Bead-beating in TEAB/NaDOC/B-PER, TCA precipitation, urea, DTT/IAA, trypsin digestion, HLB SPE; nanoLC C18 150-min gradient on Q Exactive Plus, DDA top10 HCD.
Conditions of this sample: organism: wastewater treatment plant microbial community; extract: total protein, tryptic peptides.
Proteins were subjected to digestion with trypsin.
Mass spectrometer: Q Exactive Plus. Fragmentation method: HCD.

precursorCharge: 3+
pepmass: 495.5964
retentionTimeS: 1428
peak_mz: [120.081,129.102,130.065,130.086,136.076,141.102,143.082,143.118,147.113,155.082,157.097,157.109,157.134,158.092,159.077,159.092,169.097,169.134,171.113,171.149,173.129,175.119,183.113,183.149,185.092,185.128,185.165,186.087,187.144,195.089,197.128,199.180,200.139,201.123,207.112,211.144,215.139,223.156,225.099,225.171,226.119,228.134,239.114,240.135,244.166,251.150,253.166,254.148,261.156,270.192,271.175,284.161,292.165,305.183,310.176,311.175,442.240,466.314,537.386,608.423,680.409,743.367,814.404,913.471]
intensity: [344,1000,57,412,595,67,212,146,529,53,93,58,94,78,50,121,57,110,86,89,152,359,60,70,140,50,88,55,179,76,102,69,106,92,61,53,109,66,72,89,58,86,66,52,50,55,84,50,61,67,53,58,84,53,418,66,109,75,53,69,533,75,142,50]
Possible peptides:
#1 AAGGITTVASVDHSAK (very likely, 90%)
Modified residues: none
Calculated mass: 1483.7631 Da
Mass error: +2.9 ppm
Cleavages seen: 7 of 15
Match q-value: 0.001
Labelled peaks: y1 147.113 | y3 305.183 | y4 442.240 | y7 743.367 | y8 814.404 | y9 913.471 | b2 143.082 | y1-H2O 129.102 | y1-NH3 130.086 | y2-H2O 200.139 | y2-NH3 201.123 | b4-H2O 239.114